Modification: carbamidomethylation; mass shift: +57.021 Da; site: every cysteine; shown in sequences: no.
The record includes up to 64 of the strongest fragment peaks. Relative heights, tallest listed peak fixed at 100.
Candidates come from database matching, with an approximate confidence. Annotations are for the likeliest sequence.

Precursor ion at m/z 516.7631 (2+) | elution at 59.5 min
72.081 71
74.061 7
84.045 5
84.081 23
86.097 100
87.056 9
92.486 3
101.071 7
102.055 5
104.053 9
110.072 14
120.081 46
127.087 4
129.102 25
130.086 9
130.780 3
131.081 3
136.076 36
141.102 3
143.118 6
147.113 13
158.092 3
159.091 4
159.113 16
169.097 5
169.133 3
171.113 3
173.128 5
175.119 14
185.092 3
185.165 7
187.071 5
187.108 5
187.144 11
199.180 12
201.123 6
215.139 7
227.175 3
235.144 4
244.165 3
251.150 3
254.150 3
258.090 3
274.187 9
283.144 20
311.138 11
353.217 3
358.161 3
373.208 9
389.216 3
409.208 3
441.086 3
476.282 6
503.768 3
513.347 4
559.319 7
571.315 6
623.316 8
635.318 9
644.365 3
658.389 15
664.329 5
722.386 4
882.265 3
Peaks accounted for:
| m/z | ion |
|---|---|
| 175.119 | y1 |
| 476.282 | y4 |
| 623.316 | y5 |
| 722.386 | y6 |
| 311.138 | b2 |
| 158.092 | y1-NH3 |
| 559.319 | y5-CH4SO |
| 658.389 | y6-CH4SO |
| 283.144 | a2 |
| 173.128 | int(SL-CO) |
| 201.123 | int(SL) |
| 72.081 | immonium V |
| 74.061 | immonium T |
| 86.097 | immonium L/I |
| 104.053 | immonium M |
| 120.081 | immonium F |
| 136.076 | immonium Y |
Rank 1: FYVM[Oxidation]TSLR, high, 95%
Error: +0.6 ppm
Share of listed intensity explained: 56%
Cleavages seen: 4 of 7
Species: Dicentrarchus labrax
Stretches of unproven order: F1-Y2, T5-L7

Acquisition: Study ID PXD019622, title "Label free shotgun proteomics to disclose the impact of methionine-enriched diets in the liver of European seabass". Origin (species): Dicentrarchus labrax. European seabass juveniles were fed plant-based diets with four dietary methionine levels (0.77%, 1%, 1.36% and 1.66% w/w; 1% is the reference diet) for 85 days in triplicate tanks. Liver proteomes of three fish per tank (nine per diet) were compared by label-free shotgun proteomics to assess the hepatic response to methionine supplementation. Liver protein extracted in urea/thiourea/CHAPS, 2-D cleanup, SP3 preparation, Trypsin/LysC digestion; nanoLC on 50 cm C18 EASY-Spray column coupled to Q Exactive, positive DDA top-10 HCD; TOP3 precursor-intensity label-free quantification. Recorded for this sample: material: liver; time: 85 days of feeding. The peptides result from digestion with trypsin. Instrument | Q Exactive.